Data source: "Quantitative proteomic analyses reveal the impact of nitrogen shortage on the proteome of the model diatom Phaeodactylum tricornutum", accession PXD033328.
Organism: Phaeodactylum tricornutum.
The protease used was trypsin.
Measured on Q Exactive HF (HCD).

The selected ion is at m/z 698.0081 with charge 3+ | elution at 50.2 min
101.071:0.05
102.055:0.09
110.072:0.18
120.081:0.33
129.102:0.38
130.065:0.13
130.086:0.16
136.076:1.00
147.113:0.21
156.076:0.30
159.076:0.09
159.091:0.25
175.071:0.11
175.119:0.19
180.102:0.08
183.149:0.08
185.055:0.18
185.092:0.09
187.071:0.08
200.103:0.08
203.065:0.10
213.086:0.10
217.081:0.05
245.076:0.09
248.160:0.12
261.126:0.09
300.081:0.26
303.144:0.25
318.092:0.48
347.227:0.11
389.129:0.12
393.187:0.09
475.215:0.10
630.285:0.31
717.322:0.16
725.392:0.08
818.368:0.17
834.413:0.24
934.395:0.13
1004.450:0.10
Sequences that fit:
1. YSAKPLSYYEEDEAVVTK	0.60
Marked peaks: 147.11 = y1, 248.16 = y2, 347.23 = y3, 129.10 = y1-18, 130.09 = y1-17, 102.06 = Imm-E, 136.08 = Imm-Y